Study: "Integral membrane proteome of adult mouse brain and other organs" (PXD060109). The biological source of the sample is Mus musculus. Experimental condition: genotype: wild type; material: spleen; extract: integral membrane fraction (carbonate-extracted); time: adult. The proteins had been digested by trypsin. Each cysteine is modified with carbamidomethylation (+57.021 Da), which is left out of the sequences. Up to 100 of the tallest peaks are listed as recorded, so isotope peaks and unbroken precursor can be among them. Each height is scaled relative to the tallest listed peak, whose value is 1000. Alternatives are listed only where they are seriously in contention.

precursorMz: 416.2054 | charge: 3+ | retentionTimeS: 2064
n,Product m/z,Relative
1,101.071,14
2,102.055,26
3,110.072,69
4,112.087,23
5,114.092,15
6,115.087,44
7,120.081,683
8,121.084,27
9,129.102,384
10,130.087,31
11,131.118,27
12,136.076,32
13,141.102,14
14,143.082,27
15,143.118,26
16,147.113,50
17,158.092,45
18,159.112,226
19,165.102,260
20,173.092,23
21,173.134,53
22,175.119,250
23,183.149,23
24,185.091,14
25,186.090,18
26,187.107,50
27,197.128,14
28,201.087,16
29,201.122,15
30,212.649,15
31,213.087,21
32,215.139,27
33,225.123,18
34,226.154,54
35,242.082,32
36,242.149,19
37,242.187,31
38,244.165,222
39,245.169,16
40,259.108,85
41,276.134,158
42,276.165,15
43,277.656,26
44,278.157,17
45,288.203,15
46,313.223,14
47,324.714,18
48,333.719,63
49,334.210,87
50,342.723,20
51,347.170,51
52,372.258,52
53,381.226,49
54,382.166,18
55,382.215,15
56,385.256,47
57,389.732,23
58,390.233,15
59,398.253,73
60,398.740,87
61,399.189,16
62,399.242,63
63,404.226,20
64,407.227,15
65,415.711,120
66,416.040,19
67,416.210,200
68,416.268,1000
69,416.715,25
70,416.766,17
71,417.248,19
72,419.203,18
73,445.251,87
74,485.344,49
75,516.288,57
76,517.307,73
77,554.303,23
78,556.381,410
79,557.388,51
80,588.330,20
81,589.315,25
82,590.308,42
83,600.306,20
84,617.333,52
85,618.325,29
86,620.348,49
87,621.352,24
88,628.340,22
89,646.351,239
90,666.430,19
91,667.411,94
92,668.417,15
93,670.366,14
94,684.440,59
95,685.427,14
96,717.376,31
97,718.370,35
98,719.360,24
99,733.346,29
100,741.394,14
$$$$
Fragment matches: 175.119 y1, 445.251 y4, 516.288 y5, 617.333 y6, 143.082 b2, 158.092 y1-NH3, 600.306 y6-NH3, 670.366 y7-H2O, 741.394 y8-H2O, 115.087 a2, 102.055 E immonium, 112.087 R-NH3 immonium
Call: AAETDAATAGVNR
Probability: 90%
Formula: C49H83N17O21 | Monoisotopic mass: 1245.5949 Da | Precursor error: -0.5 ppm | Protein match: Raftlin (Rftn1, Q6A0D4) | Position in protein: 207-219 | Residues the ladder does not order: E3-A7, G10-N12